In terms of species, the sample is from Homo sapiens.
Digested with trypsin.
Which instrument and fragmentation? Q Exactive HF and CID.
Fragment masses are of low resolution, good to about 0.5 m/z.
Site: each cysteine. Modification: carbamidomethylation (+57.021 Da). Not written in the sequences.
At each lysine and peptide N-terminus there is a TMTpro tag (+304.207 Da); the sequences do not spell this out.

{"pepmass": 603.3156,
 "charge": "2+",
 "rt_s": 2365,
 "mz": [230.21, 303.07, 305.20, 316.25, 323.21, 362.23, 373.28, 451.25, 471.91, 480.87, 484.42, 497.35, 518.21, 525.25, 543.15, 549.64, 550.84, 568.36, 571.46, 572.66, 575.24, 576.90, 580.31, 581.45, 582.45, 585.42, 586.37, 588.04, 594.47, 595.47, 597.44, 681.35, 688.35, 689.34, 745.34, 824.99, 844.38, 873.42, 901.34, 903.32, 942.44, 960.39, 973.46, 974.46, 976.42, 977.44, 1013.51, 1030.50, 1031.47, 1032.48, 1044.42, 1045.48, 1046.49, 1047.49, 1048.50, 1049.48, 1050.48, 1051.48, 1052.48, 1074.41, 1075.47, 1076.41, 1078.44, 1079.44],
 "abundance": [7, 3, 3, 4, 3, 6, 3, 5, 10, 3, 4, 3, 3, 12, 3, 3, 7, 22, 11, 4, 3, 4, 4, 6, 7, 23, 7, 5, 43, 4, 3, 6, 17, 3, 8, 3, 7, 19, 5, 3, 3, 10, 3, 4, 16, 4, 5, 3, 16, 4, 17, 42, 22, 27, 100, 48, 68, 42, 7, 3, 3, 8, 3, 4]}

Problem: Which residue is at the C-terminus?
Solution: Arginine, R.

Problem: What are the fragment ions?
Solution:
518.21,y5
681.35,y6 +Y
844.38,y7 +Y
362.23,b1 +G
525.25,b2 +Y
688.35,b3 +Y
745.34,b4 +G
873.42,b5 +Q
960.39,b6 +S
1031.47,b7 +A
942.44,b6-H2O
1013.51,b7-H2O
497.35,a2
594.47,precursor-H2O(2+)
689.34,b3 iso1
1032.48,b7 iso1

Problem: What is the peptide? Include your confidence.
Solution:
1. GYYGQSAR (secure)

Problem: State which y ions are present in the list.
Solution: y5, y6 and y7.

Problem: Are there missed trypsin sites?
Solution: None were missed.

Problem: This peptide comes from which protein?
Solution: Tight junction protein 2 (TJP2, Q9UDY2), residues 1177 to 1184.

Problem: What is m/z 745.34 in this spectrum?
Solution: At m/z 745.34 the ion is b4, which denotes the first 4 residues (GYYG), charge 1+.